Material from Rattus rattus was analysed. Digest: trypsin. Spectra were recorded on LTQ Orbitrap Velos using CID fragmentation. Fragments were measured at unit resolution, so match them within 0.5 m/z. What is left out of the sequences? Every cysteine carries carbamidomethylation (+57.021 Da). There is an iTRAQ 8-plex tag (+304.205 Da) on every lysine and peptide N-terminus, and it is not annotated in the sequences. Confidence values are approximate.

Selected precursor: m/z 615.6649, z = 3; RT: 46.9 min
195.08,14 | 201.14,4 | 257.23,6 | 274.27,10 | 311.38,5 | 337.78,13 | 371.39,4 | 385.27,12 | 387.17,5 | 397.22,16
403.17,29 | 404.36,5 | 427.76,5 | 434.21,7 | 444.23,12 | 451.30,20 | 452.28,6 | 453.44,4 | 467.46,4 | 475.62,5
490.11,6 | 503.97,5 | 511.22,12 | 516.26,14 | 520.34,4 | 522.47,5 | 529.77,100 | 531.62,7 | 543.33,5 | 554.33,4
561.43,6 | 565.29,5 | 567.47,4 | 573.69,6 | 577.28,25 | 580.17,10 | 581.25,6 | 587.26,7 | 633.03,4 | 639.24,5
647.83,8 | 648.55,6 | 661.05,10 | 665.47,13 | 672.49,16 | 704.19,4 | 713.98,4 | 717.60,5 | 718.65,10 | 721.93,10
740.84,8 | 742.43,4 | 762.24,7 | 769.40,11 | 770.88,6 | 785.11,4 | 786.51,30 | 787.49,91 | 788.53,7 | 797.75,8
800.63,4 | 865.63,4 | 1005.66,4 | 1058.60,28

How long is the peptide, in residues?
Residues: 15.

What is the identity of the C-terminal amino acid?
R, that is, arginine.

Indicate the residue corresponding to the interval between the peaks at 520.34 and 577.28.
Taking the difference yields 56.94, in agreement with glycine (G), residue mass 57.02.

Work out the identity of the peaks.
{"y2 +VR": 274.27, "y3 +E": 403.17, "y4 +L": 516.26, "y6 +GV": 672.49, "y9 +PCE": 1058.60, "y9^2": 529.77, "y13^2": 713.98, "y14^2 +G": 742.43, "b3 +GGT": 520.34, "b4 +G": 577.28, "b5^2 +P": 337.78, "b6 +L": 787.49, "b11^2": 665.47, "b12^2 +L": 721.93, "b13^2 +E": 786.51, "y2-NH3": 257.23, "y3-H2O": 385.27, "b6-H2O": 769.40, "y3 iso1": 404.36, "b6 iso1": 788.53}

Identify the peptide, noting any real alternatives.
GGTGPLPCEGVLEVR
Reliability: confident, 99%

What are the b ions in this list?
b3, b4, b5, b6, b11, b12 and b13.

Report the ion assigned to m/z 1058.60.
m/z 1058.60 is due to y9, that is, the last 9 residues (PCEGVLEVR), charge 1+.

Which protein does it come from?
RalA-binding protein 1 (Ralbp1, Q62796, Rattus norvegicus), residues 614 to 628.